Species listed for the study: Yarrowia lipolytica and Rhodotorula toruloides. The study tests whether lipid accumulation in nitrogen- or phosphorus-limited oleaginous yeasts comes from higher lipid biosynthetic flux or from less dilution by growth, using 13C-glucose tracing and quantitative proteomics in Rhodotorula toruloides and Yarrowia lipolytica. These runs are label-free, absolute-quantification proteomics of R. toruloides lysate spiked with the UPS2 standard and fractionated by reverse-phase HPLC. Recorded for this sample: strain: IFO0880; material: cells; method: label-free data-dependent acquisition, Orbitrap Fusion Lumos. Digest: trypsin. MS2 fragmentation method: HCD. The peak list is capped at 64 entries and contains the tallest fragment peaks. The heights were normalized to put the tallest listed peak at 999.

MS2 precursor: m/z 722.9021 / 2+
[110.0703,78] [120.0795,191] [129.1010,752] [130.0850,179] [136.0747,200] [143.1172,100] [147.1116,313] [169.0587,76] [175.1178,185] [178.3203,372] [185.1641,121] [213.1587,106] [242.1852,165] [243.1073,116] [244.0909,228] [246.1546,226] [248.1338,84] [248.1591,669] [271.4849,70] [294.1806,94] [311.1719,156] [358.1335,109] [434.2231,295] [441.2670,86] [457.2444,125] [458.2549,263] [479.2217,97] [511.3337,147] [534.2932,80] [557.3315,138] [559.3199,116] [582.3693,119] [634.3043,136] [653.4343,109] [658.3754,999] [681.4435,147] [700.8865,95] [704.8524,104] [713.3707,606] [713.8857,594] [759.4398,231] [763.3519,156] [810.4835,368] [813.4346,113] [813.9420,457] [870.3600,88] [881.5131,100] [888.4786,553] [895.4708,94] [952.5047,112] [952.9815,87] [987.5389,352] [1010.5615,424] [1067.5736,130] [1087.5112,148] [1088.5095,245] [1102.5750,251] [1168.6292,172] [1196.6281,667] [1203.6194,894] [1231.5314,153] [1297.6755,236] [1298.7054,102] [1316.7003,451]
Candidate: KLTDVETVLAEAR (prob. 0.99)
Modifications: none; Elemental formula: C62H109N17O22; Share of listed intensity explained: 36%; Measured neutral mass: 1443.790 Da; Cleavage: one end was not made by the enzyme; Residues the ladder does not order: L9-E11
Explained peaks:
mz,ion
175.1178,y1
242.1852,b2
246.1546,y2
458.2549,b4
557.3315,b5
559.3199,y5
658.3754,y6
713.8857,p-H2O++
759.4398,y7
888.4786,y8
987.5389,y9
1102.5750,y10
1203.6194,y11
1298.7054,y12-H2O
1316.7003,y12